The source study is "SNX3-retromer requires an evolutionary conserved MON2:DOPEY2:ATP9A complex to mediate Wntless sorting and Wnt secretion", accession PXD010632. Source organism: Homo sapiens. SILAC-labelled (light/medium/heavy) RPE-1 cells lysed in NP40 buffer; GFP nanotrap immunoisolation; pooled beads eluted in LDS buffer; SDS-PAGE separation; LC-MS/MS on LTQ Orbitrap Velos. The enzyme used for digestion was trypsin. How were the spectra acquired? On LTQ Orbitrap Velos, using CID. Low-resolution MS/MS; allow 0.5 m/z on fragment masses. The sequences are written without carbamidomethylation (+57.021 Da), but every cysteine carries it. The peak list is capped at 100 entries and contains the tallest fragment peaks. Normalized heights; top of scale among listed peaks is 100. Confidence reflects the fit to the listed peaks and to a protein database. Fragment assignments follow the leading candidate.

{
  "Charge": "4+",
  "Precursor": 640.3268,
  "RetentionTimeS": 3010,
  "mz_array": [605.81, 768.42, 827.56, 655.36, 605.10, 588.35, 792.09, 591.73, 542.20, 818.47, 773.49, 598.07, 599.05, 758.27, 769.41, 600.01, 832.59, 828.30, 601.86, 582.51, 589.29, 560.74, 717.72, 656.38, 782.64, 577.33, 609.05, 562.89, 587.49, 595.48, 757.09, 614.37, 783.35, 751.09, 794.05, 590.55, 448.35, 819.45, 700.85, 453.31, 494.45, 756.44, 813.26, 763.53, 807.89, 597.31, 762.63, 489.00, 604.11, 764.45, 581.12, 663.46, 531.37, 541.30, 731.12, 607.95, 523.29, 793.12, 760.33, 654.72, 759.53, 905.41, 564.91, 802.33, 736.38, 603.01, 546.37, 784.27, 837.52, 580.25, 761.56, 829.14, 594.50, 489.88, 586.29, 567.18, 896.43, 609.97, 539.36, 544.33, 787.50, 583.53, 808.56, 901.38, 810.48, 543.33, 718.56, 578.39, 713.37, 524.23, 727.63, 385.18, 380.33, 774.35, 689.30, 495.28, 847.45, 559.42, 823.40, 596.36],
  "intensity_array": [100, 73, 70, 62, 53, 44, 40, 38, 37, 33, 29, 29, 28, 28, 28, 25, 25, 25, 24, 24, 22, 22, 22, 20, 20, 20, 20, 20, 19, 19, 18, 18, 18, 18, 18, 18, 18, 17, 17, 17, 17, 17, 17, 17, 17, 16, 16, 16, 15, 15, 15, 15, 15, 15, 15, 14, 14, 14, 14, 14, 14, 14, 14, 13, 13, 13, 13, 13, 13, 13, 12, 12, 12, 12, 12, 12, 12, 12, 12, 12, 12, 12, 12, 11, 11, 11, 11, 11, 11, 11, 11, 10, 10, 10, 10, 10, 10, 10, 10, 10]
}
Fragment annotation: 542.20 -> y4; 655.36 -> y5 +L; 768.42 -> y6 +L; 905.41 -> y7 +H; 832.59 -> y14^2; 758.27 -> b6; 792.09 -> b13^2; 827.56 -> b14^2 +A; 818.47 -> b14-H2O^2; 543.33 -> y4 13C; 656.38 -> y5 13C; 769.41 -> y6 13C
Sequence: HK(+8.01)ENLQHTQAEEEAHLLTQQR(+10.01) (0.99)
Molecular formula: C94[13C]12H170N30[15N]6O37
Calculated mass: 2557.2752 Da
Error: +1.1 ppm
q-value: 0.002
Protein match: Serine/threonine-protein kinase TAO3 (TAOK3, Q9H2K8)
Protein's organism: Homo sapiens